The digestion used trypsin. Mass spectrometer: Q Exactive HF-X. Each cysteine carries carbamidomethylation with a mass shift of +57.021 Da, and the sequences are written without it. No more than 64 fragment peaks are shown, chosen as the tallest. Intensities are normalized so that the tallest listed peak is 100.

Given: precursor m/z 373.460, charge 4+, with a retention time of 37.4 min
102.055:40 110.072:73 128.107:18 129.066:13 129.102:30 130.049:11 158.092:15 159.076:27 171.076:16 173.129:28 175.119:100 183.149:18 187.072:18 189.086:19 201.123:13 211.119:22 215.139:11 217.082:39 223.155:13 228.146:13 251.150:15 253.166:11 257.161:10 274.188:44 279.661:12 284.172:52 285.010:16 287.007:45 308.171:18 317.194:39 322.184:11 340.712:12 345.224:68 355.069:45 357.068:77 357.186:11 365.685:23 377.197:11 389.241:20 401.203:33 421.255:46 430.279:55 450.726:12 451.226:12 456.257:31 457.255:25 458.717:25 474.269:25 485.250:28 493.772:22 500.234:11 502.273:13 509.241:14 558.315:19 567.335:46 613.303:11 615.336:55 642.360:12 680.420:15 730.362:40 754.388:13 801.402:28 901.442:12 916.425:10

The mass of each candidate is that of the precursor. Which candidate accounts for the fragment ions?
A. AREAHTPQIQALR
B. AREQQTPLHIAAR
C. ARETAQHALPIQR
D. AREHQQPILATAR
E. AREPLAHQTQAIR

B
Compare the matched b and y ions: 3 for A, 12 for B, 4 for C, 3 for D and 5 for E.

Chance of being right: 99%
Explained peaks: E immonium 102.06; H immonium 110.07; y1-NH3 158.09; y1 175.12; b2-NH3 211.12; b2 228.15; y5²⁺ 284.17; y3 317.19; y6²⁺ 340.71; b3 357.19; y7²⁺ 389.24; y4 430.28; a4 457.26; b4 485.25; y5 567.34; b5 613.30; y6 680.42